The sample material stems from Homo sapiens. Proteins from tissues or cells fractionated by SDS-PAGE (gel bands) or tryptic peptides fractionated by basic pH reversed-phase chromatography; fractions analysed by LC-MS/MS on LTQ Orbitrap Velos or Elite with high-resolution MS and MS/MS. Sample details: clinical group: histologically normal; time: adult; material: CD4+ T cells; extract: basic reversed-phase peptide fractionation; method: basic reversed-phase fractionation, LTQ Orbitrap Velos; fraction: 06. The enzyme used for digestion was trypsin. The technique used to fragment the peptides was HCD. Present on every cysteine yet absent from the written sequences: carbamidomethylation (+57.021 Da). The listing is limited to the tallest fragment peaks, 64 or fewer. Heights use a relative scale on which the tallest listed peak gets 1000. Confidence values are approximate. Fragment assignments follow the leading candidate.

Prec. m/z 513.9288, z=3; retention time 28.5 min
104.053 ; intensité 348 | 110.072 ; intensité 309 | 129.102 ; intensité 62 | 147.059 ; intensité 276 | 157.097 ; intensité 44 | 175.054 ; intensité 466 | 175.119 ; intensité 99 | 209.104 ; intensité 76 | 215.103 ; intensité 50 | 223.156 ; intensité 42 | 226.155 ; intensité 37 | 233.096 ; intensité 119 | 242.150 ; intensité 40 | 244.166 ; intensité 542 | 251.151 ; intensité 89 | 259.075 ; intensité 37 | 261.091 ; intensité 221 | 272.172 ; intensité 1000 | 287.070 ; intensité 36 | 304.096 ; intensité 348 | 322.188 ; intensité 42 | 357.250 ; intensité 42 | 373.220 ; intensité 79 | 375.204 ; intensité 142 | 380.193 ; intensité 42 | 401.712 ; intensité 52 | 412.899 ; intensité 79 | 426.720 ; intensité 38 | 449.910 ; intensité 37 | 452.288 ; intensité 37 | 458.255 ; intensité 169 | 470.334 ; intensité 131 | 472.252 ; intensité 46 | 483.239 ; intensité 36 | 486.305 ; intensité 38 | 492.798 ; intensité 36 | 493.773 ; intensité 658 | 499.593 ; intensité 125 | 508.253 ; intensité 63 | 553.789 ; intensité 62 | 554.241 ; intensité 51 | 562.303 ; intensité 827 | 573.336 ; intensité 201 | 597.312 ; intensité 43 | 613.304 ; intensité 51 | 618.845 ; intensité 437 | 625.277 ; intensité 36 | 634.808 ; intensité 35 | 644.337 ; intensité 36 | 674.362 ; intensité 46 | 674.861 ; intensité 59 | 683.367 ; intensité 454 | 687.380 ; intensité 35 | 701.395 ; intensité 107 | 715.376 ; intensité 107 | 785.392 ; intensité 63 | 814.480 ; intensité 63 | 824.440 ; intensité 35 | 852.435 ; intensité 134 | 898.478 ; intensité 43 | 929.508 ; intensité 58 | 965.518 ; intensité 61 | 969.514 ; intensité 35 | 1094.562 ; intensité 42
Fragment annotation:
  175.119 y1 +R
  272.172 y2 +P
  401.712 y7^2+
  458.255 y8^2+ +L
  493.773 y9^2+ +A
  562.303 y10^2+ +H
  375.204 y10^3+
  618.845 y11^2+ +L
  412.899 y11^3+
  683.367 y12^2+ +E
  175.054 b1 +(+43.01)-M
  304.096 b2 +E
  554.241 b4 +LH
  625.277 b5 +A
  634.808 b11^2+
  597.312 y5-NH3
  785.392 y7-NH3
  898.478 y8-NH3
  969.514 y9-NH3
  553.789 y10-NH3^2+
  674.362 y12-H2O^2+
  147.059 a1
  508.253 precursor-NH3^3+
  209.104 internal HA
  223.156 internal LH-CO
  251.151 internal LH
  322.188 internal LHA
  380.193 internal ELH
  104.053 immonium M
  110.072 immonium H
  674.861 y12-H2O^2+ iso1
Match: (+43.01)-MELHALSTGREPR
Chance of being right: 0.99
PTMs: carbamylation on the N-terminus
Neutral mass: 1538.765 Da
Order taken from the database: S7-E11